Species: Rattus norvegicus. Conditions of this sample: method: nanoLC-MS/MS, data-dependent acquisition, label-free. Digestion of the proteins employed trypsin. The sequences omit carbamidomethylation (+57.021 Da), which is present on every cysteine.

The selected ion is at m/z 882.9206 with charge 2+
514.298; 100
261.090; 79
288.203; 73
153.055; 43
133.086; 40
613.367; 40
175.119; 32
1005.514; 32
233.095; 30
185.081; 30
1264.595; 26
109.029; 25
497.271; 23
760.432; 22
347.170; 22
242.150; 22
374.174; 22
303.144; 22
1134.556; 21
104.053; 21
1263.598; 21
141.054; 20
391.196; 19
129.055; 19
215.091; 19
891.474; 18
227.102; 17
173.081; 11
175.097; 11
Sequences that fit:
- MELQEENMFVPEIR: 99%
Elemental formula: C76H121N19O25S2
Calculated monoisotopic mass: 1763.8222 Da
Error: +2.5 ppm
Backbone bonds with an ion: 11 of 13
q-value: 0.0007
Protein: Lipocalin 13 (Obp2a, A6JTA2)
Taxon: Rattus norvegicus
Precursor neutral mass: 1763.827 Da
Order not shown by the fragments: M1-E2, P11-E12
Marked peaks:
514.298; 100 <y4>
261.090; 79 <b2>
288.203; 73 <y2>
153.055; 43 <?>
133.086; 40 <?>
613.367; 40 <y5>
175.119; 32 <y1>
1005.514; 32 <y8>
233.095; 30 <a2>
185.081; 30 <?>
1264.595; 26 <y10 13C>
109.029; 25 <?>
497.271; 23 <y4-NH3>
760.432; 22 <y6>
347.170; 22 <?>
242.150; 22 <internal-LQ>
374.174; 22 <b3>
303.144; 22 <?>
1134.556; 21 <y9>
104.053; 21 <imm(M)>
1263.598; 21 <y10>
141.054; 20 <?>
391.196; 19 <?>
129.055; 19 <?>
215.091; 19 <?>
891.474; 18 <y7>
227.102; 17 <internal-PE>
173.081; 11 <?>
175.097; 11 <?>